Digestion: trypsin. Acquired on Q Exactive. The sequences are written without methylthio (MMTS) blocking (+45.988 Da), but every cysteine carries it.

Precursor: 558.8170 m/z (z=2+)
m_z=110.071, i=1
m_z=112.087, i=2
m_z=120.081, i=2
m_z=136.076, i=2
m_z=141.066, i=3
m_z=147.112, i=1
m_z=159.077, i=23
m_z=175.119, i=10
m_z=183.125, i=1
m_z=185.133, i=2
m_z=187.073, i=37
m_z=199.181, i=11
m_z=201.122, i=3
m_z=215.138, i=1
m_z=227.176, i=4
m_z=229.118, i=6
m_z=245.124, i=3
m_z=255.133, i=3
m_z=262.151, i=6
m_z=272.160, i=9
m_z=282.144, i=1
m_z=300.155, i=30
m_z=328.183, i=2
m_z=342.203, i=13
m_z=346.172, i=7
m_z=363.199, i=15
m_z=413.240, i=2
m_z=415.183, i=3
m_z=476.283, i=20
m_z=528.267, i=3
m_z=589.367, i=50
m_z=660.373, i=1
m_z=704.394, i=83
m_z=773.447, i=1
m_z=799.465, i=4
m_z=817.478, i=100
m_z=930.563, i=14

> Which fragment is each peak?
175.12,y1
262.15,y2
363.20,y3
476.28,y4
589.37,y5
704.39,y6
817.48,y7
930.56,y8
187.07,b2
300.16,b3
413.24,b4
528.27,b5
245.12,y2-NH3
346.17,y3-NH3
799.47,y7-H2O
282.14,b3-H2O
159.08,a2
272.16,a3
199.18,internal IL-CO
201.12,internal LD-CO
215.14,internal IT
227.18,internal IL
229.12,internal LD
342.20,internal ILD
112.09,immonium R-NH3

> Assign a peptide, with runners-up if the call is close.
DAILDLITSR
Confidence in the match: secure, 99%